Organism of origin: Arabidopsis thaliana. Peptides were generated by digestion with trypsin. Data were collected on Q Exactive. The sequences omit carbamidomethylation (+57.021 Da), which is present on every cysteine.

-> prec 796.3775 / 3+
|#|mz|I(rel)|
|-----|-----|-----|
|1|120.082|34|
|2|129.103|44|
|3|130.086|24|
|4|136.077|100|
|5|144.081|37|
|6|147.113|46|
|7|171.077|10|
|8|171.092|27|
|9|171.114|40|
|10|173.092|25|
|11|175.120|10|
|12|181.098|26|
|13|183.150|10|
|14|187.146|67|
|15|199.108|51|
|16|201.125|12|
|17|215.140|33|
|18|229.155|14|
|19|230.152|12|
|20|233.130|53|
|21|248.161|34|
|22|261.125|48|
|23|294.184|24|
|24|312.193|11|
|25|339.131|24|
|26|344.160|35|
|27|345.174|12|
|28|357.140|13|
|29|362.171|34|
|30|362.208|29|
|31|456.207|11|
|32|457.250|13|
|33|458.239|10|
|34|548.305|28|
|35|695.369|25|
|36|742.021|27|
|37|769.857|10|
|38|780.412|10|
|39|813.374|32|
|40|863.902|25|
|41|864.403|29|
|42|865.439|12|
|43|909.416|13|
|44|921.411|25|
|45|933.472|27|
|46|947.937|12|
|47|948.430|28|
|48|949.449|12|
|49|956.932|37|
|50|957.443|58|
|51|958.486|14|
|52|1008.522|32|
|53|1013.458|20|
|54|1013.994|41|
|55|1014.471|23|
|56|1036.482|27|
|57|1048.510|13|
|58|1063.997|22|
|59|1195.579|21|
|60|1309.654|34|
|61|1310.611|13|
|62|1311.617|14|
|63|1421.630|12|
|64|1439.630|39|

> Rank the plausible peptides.
YPTIADTSVEDFDHTFSVNTK [99%]

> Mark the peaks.
147.113  y1+
248.161  y2+
362.208  y3+
548.305  y5+
695.369  y6+
933.472  y8+
1048.510  y9+
1195.579  y10+
1310.611  y11+
1439.630  y12+
769.857  y13++
813.374  y14++
863.902  y15++
921.411  y16++
956.932  y17++
1063.997  y19++
742.021  y20+++
261.125  b2+
362.171  b3+
1013.458  b18++
129.103  y1-H2O+
130.086  y1-NH3+
230.152  y2-H2O+
345.174  y3-NH3+
173.092  y3-NH3++
458.239  y8-H2O++
1421.630  y12-H2O+
947.937  y17-H2O++
948.430  y17-NH3++
344.160  b3-H2O+
457.250  b4-H2O+
233.130  a2+
171.114  int. PT-CO
181.098  int. PT-H2O
187.146  int. TI-CO
199.108  int. PT
215.140  int. TI
294.184  int. PTI-H2O
312.193  int. PTI
120.082  imm. F
136.077  imm. Y
864.403  y15++ iso1
1311.617  y11+ iso1